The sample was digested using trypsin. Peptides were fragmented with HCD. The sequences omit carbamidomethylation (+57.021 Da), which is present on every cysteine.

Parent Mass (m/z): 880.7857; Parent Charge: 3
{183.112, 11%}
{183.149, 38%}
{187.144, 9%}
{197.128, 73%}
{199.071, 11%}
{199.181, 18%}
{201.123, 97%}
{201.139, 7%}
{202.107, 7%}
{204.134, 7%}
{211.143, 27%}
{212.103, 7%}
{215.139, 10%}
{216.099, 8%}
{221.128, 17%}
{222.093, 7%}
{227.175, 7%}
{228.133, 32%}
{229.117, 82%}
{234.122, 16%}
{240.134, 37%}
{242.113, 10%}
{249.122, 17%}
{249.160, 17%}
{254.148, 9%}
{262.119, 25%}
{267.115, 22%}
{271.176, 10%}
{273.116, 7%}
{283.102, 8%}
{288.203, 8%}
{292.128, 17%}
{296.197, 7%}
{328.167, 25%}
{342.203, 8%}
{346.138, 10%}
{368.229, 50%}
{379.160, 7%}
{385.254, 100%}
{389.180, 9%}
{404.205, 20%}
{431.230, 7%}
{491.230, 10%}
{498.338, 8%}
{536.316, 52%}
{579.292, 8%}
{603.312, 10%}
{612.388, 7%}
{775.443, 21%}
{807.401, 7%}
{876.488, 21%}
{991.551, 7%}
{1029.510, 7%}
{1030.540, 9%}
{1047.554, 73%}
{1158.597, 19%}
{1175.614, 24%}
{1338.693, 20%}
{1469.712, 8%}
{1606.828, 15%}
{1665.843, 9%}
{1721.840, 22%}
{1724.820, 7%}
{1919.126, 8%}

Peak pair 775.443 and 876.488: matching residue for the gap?
The spacing of 101.045 matches threonine (T), whose residue mass is 101.048.

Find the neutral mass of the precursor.
2639.335 Da, calculated as (m/z − 1.00728) × 3.

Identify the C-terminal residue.
Arginine, R.

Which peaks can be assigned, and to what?
288.203 y2, 385.254 y3, 498.338 y4, 612.388 y5, 775.443 y6, 876.488 y7, 1047.554 y9, 1175.614 y10, 1338.693 y11, 1469.712 y12, 1665.843 y14, 229.117 b2, 342.203 b3, 603.312 b5, 271.176 y2-NH3, 368.229 y3-NH3, 1030.540 y9-NH3, 1158.597 y10-NH3, 201.123 a2, 183.149 internal IP-CO, 187.144 internal TI-CO, 197.128 internal PV, 199.181 internal LL-CO, 211.143 internal IP, 215.139 internal TI, 216.099 internal NT, 221.128 internal FT-CO, 227.175 internal LL, 228.133 internal LN, 234.122 internal NF-CO, 249.122 internal FT, 262.119 internal NF, 292.128 internal YQ, 328.167 internal PVM, 379.160 internal NTY, 491.230 internal PVMY

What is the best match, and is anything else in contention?
DLLNFTGTIPVMYQGNTYNIPIR - 99%

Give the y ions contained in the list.
y2, y3, y4, y5, y6, y7, y9, y10, y11, y12 and y14.

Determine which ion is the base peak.
The peak at m/z 385.254 belongs to y3, i.e. the last 3 residues (PIR), charge 1+.